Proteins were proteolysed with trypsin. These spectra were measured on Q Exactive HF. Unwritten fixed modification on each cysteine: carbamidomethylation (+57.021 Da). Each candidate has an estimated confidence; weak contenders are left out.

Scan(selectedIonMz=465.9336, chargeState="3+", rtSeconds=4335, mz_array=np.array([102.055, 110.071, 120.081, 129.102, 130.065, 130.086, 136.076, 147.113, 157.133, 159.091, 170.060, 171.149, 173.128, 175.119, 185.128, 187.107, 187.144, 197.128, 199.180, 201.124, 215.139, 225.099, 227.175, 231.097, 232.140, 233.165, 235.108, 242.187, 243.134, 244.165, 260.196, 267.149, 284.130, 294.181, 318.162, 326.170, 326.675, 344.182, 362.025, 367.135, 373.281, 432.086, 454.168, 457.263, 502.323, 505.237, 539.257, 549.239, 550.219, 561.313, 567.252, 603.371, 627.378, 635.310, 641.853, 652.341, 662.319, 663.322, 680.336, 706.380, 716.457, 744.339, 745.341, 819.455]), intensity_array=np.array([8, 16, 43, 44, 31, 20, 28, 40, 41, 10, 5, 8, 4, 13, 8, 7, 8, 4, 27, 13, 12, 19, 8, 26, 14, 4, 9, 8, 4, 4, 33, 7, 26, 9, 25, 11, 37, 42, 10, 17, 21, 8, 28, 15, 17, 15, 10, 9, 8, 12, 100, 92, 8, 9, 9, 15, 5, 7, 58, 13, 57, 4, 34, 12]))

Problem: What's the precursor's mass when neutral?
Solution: 1394.779 Da, which is the difference m/z − 1.00728 multiplied by 3.

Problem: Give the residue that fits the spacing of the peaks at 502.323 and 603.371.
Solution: Peak-to-peak difference 101.048; matches threonine (T), residue mass 101.048.

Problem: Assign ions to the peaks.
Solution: 102.055 imm E, 110.071 imm H, 129.102 y1-H2O, 130.086 y1-NH3, 147.113 y1, 173.128 a2, 187.144 y3²⁺, 197.128 internal-LT-H2O, 199.180 internal-IL-CO, 201.124 b2, 215.139 internal-LT, 225.099 internal-SH, 227.175 internal-IL, 231.097 internal-TE, 242.187 y2-H2O, 243.134 internal-EL, 260.196 y2, 284.130 b5²⁺, 326.170 internal-LTE-H2O, 344.182 internal-LTE, 367.135 internal-HND, 373.281 y3, 454.168 internal-SHND, 457.263 internal-ILTE, 502.323 y4, 539.257 a5, 549.239 b5-H2O, 567.252 b5, 603.371 y5, 641.853 y11²⁺, 652.341 a6, 680.336 b6, 716.457 y6

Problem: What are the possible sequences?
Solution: ISHNDILTELLK
Assignment confidence: 99%

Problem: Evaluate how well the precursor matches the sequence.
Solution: The m/z calculates to 465.9329, so the error is +1.5 ppm.

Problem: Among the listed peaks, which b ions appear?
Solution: b2, b5 and b6.

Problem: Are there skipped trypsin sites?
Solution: There are none.